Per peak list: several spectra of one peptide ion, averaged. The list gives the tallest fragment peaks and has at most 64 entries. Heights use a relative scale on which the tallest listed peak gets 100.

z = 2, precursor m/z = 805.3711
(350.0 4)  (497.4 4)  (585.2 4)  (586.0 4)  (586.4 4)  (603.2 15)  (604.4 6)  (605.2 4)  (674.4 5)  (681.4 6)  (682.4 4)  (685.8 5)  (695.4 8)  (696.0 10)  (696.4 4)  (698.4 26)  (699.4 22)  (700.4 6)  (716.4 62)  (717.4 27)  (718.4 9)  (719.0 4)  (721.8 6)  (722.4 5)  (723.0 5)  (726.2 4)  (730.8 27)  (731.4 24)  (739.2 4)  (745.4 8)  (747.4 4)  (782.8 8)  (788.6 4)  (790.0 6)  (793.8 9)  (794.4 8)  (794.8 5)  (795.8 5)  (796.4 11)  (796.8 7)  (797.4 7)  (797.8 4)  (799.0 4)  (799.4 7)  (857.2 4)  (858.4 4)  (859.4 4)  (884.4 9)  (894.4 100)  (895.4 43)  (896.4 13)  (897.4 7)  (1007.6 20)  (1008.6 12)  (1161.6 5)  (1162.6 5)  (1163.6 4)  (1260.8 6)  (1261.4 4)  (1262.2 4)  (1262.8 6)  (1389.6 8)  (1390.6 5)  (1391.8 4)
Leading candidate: TGQQGMLPANYVEAM
Match confidence: confident
Other candidates: none
Modified residues: none; Formula: C68H108N18O23S2; Calculated monoisotopic mass: 1608.7276 Da; Intensity explained: 51%; Cleavages seen: 6 of 14; Order not shown by the fragments: T1-M6, P8-A9, N10-Y11, A14-M15
Peak assignments:
(350.0 4) [y3]  (497.4 4) [?]  (585.2 4) [b6-H2O]  (586.0 4) [?]  (586.4 4) [?]  (603.2 15) [b6]  (604.4 6) [?]  (605.2 4) [?]  (674.4 5) [?]  (681.4 6) [?]  (682.4 4) [?]  (685.8 5) [?]  (695.4 8) [?]  (696.0 10) [?]  (696.4 4) [?]  (698.4 26) [b7-H2O]  (699.4 22) [?]  (700.4 6) [?]  (716.4 62) [b7]  (717.4 27) [b7 isotope]  (718.4 9) [?]  (719.0 4) [?]  (721.8 6) [?]  (722.4 5) [?]  (723.0 5) [?]  (726.2 4) [y6]  (730.8 27) [?]  (731.4 24) [?]  (739.2 4) [?]  (745.4 8) [?]  (747.4 4) [?]  (782.8 8) [?]  (788.6 4) [?]  (790.0 6) [?]  (793.8 9) [?]  (794.4 8) [?]  (794.8 5) [?]  (795.8 5) [?]  (796.4 11) [?]  (796.8 7) [?]  (797.4 7) [?]  (797.8 4) [?]  (799.0 4) [?]  (799.4 7) [?]  (857.2 4) [?]  (858.4 4) [?]  (859.4 4) [?]  (884.4 9) [b9]  (894.4 100) [y8]  (895.4 43) [y8 isotope]  (896.4 13) [?]  (897.4 7) [?]  (1007.6 20) [y9]  (1008.6 12) [y9 isotope]  (1161.6 5) [b11]  (1162.6 5) [?]  (1163.6 4) [?]  (1260.8 6) [?]  (1261.4 4) [?]  (1262.2 4) [?]  (1262.8 6) [?]  (1389.6 8) [b13]  (1390.6 5) [b13 isotope]  (1391.8 4) [?]

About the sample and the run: Sample source (organism): Danio rerio. For these spectra the fragmentation method was CID. Expect fragment mass errors of up to 0.5 m/z.